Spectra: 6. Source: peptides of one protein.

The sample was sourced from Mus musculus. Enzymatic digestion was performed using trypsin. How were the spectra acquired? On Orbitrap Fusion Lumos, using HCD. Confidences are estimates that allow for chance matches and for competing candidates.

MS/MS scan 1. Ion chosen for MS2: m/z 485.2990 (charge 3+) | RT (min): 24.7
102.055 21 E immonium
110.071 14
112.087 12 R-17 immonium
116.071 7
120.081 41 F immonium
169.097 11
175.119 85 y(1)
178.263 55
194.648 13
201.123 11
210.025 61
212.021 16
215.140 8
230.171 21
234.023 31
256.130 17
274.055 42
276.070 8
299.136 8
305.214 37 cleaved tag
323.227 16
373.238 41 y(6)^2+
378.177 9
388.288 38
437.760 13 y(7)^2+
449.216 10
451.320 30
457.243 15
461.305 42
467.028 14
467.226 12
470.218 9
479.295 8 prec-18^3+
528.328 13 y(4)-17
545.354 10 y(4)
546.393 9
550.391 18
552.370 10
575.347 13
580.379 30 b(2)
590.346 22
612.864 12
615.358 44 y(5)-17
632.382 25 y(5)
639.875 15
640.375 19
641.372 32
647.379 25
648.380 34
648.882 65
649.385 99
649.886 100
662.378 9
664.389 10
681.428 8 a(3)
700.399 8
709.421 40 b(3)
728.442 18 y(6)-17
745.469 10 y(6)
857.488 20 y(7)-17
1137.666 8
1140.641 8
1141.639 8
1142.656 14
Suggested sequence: FK[TMTpro]ELSTLRR 0.99

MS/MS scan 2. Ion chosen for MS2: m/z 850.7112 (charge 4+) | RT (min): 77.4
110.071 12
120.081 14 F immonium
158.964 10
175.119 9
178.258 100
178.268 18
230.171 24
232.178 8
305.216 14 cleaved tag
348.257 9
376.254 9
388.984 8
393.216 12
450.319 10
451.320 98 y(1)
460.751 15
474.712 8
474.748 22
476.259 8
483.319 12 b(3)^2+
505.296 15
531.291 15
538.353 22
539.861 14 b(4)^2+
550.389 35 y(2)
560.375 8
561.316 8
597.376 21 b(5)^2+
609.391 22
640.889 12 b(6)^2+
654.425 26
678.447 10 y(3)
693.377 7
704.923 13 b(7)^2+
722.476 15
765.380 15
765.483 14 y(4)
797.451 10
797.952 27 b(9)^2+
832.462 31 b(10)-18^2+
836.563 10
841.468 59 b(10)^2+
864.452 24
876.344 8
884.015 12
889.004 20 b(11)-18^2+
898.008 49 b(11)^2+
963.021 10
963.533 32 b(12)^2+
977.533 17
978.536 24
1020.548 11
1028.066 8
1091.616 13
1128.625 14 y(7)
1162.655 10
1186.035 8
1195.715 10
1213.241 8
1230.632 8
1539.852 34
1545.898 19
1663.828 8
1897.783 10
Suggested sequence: [TMTpro]-LK[TMTpro]DLN[Deamidated]SQADSLMTSSAFDTSQVK[TMTpro] 0.98

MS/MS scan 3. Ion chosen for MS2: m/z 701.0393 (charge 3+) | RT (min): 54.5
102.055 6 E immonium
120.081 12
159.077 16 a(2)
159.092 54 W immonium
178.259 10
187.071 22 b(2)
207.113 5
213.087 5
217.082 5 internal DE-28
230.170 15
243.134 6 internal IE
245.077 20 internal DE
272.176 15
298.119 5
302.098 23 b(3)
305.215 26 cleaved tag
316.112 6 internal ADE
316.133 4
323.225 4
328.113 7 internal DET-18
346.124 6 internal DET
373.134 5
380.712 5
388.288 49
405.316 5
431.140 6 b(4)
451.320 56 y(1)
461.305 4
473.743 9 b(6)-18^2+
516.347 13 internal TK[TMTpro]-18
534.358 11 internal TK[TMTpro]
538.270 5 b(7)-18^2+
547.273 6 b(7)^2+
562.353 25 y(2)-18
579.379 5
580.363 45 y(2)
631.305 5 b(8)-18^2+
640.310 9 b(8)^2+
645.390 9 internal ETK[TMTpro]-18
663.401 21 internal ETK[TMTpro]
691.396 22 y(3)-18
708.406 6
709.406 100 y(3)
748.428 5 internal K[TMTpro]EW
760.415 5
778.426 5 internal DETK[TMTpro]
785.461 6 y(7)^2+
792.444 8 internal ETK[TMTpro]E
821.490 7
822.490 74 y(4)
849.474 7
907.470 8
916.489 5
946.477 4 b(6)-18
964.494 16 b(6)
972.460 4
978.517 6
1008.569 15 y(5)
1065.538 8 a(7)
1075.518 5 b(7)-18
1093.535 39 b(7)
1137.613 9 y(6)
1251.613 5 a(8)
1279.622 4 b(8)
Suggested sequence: DADETK[TMTpro]EWIEEK[TMTpro] 0.99

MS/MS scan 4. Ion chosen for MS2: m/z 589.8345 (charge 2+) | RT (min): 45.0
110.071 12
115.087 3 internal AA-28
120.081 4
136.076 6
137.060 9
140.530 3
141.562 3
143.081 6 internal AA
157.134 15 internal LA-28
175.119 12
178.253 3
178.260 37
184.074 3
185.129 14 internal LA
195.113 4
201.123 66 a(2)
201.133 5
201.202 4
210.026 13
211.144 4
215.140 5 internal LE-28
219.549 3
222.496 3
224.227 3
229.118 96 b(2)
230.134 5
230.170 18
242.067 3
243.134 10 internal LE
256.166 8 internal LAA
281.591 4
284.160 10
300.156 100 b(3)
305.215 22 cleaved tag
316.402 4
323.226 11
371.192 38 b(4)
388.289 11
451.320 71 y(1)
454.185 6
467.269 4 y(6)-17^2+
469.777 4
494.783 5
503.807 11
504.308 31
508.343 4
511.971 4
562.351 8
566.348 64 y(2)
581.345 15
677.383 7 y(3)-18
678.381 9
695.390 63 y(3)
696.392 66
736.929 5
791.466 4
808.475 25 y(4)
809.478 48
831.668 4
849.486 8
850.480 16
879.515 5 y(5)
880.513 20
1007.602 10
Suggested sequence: DLAALEDK[TMTpro] 0.99

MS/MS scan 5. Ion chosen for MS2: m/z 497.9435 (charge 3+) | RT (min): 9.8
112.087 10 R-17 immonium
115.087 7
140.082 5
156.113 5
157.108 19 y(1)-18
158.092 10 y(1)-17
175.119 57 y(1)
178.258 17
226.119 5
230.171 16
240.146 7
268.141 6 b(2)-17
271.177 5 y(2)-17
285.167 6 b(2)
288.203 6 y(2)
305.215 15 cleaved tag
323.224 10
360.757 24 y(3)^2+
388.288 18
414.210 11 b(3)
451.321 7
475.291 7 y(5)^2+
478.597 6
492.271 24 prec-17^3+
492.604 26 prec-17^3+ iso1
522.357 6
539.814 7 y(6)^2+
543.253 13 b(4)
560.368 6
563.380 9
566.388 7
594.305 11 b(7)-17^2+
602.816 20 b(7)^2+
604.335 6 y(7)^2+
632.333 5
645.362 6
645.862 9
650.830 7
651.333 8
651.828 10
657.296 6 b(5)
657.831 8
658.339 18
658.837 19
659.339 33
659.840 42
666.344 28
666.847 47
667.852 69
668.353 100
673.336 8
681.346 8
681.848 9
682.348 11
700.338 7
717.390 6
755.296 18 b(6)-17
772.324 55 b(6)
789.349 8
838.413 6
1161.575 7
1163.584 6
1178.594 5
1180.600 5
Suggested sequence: RQEENDK[TMTpro]LR 0.99

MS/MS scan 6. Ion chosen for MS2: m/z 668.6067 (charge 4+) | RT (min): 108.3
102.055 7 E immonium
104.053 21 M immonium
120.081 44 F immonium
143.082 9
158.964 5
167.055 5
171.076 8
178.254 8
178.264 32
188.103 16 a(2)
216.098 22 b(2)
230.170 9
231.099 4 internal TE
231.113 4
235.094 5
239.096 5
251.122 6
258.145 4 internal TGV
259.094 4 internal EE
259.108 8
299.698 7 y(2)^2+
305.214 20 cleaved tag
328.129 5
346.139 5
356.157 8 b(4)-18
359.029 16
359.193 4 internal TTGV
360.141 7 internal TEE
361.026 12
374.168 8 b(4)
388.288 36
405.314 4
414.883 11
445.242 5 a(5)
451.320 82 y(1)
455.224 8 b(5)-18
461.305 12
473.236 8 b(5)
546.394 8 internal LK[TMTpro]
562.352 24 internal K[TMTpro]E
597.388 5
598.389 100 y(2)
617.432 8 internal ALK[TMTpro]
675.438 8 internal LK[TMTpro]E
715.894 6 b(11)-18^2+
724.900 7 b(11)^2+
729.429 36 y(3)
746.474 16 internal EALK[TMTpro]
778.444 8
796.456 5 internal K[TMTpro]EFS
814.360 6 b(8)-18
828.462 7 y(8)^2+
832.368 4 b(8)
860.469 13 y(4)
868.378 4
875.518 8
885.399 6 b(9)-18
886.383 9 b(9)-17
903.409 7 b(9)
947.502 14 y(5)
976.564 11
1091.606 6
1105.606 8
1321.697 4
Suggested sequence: NTTGVTEEALK[TMTpro]EFSMMFK[TMTpro] 0.99

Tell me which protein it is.
Spectrin alpha chain, non-erythrocytic 1 (Sptan1, P16546).